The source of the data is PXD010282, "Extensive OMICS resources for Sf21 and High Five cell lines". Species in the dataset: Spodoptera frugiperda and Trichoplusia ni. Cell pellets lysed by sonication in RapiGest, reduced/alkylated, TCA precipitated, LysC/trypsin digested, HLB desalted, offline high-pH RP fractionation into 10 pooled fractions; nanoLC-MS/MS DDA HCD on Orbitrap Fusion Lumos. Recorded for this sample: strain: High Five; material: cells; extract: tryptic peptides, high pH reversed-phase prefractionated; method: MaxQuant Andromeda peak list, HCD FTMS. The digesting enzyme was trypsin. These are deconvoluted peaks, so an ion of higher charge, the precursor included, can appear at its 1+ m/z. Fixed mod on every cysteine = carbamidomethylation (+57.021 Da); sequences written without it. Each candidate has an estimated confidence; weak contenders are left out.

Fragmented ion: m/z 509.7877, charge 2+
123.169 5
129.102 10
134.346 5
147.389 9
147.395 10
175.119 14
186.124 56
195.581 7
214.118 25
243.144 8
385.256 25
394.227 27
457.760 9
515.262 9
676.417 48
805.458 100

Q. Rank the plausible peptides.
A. NVEYKPIR, probability 95%

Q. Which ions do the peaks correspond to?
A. 805.458 = y6, 186.124 = a2, 676.417 = y5, 394.227 = y6-H2O(2+), 385.256 = y3, 214.118 = b2, 175.119 = y1

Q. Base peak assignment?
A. m/z 805.458 is identified as y6, representing the last 6 residues (EYKPIR), charge 1+.

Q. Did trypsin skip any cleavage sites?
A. Count: 0.

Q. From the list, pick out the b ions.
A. b2.

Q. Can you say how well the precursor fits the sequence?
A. The deviation from the calculated m/z of 509.7876 is +0.1 ppm.